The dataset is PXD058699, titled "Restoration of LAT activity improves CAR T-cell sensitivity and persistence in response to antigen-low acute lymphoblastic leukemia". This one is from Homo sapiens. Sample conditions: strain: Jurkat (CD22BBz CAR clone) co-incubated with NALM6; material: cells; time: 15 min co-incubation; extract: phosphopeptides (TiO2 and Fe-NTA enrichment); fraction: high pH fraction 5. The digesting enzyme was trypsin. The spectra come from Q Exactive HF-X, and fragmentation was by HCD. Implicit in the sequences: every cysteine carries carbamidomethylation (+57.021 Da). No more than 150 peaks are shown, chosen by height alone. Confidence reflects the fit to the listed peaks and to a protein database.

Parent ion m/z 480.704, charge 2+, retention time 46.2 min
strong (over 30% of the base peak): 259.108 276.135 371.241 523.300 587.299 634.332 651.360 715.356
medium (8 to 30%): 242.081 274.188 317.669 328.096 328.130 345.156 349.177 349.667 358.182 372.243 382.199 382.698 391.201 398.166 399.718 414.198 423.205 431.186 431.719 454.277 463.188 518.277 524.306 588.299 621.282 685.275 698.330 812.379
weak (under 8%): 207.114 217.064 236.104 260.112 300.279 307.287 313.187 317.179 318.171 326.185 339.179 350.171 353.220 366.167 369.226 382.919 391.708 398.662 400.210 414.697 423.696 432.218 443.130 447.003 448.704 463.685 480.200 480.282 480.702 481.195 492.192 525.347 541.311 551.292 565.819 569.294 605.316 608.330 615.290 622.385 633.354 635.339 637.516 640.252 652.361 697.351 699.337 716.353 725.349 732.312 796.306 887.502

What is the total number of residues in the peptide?
Peptide length = 7 residues.

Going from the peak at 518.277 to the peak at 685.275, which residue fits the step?
A residue mass of 166.998, that of serine (S) with phosphorylation, matches the observed gap of 166.998.

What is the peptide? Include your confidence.
* FQS(ph)M(ox)PVR (prob. 99%)

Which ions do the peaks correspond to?
259.108 b2-17, 260.112 b2-17 isotope, 274.188 y2, 276.135 b2, 345.156 b3-98, 358.182 y6-98^2+, 371.241 y3, 372.243 y3 isotope, 398.166 y6-18^2+, 398.662 y6-17^2+, 431.719 precursor-98^2+, 432.218 precursor-98^2+ isotope, 443.130 b3, 448.704 precursor-64^2+, 454.277 y4-64, 480.702 precursor^2+, 492.192 b4-98, 518.277 y4, 587.299 y5-98, 588.299 y5-98 isotope, 685.275 y5, 715.356 y6-98, 716.353 y6-98 isotope, 796.306 y6-17

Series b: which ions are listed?
b2 and b3.

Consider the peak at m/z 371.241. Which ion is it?
The annotation at m/z 371.241 is y3, which stands for the last 3 residues (PVR), charge 1+.